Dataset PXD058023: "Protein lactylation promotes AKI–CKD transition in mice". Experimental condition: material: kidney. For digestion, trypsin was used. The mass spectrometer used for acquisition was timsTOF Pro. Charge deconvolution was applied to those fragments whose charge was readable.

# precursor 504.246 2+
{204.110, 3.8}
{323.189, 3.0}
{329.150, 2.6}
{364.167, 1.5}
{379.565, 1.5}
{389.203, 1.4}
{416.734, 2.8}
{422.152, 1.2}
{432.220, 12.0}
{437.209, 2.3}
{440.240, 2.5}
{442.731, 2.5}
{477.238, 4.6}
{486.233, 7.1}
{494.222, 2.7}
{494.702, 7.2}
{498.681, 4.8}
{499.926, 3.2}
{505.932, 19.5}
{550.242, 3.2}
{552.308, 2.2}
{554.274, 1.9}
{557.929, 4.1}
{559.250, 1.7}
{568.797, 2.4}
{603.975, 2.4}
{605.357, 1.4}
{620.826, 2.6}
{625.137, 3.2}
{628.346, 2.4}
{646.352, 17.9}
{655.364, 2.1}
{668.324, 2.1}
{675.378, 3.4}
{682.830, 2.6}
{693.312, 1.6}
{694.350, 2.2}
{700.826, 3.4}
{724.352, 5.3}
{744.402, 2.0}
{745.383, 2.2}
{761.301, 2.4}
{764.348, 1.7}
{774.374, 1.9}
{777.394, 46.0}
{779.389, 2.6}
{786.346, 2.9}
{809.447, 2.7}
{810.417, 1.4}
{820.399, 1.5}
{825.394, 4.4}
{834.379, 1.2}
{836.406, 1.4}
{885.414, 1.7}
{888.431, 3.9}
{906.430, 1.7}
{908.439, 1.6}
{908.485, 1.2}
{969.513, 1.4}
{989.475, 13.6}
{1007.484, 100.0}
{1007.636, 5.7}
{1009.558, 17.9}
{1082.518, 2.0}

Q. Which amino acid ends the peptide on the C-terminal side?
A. Arginine (R)

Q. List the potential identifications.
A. TEMK[hydroxyisobutyryl]QER
ID confidence: 90%
Runners-up: none

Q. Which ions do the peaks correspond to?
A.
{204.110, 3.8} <unassigned>
{323.189, 3.0} <unassigned>
{329.150, 2.6} <unassigned>
{364.167, 1.5} <unassigned>
{379.565, 1.5} <unassigned>
{389.203, 1.4} <y5^2>
{416.734, 2.8} <unassigned>
{422.152, 1.2} <unassigned>
{432.220, 12.0} <y3>
{437.209, 2.3} <unassigned>
{440.240, 2.5} <unassigned>
{442.731, 2.5} <unassigned>
{477.238, 4.6} <unassigned>
{486.233, 7.1} <unassigned>
{494.222, 2.7} <unassigned>
{494.702, 7.2} <unassigned>
{498.681, 4.8} <unassigned>
{499.926, 3.2} <unassigned>
{505.932, 19.5} <unassigned>
{550.242, 3.2} <unassigned>
{552.308, 2.2} <unassigned>
{554.274, 1.9} <unassigned>
{557.929, 4.1} <unassigned>
{559.250, 1.7} <b4-NH3>
{568.797, 2.4} <unassigned>
{603.975, 2.4} <unassigned>
{605.357, 1.4} <unassigned>
{620.826, 2.6} <unassigned>
{625.137, 3.2} <unassigned>
{628.346, 2.4} <y4-H2O>
{646.352, 17.9} <y4>
{655.364, 2.1} <unassigned>
{668.324, 2.1} <unassigned>
{675.378, 3.4} <unassigned>
{682.830, 2.6} <unassigned>
{693.312, 1.6} <unassigned>
{694.350, 2.2} <unassigned>
{700.826, 3.4} <unassigned>
{724.352, 5.3} <unassigned>
{744.402, 2.0} <unassigned>
{745.383, 2.2} <unassigned>
{761.301, 2.4} <unassigned>
{764.348, 1.7} <unassigned>
{774.374, 1.9} <unassigned>
{777.394, 46.0} <y5>
{779.389, 2.6} <unassigned>
{786.346, 2.9} <unassigned>
{809.447, 2.7} <unassigned>
{810.417, 1.4} <unassigned>
{820.399, 1.5} <unassigned>
{825.394, 4.4} <unassigned>
{834.379, 1.2} <unassigned>
{836.406, 1.4} <unassigned>
{885.414, 1.7} <unassigned>
{888.431, 3.9} <y6-H2O>
{906.430, 1.7} <y6>
{908.439, 1.6} <unassigned>
{908.485, 1.2} <unassigned>
{969.513, 1.4} <unassigned>
{989.475, 13.6} <unassigned>
{1007.484, 100.0} <prec>
{1007.636, 5.7} <unassigned>
{1009.558, 17.9} <unassigned>
{1082.518, 2.0} <unassigned>

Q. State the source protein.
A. Integrin alpha-V (Itgav, P43406), residues 146 to 152.

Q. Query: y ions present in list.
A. y3, y4, y5 and y6.

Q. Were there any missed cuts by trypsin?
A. Zero missed sites.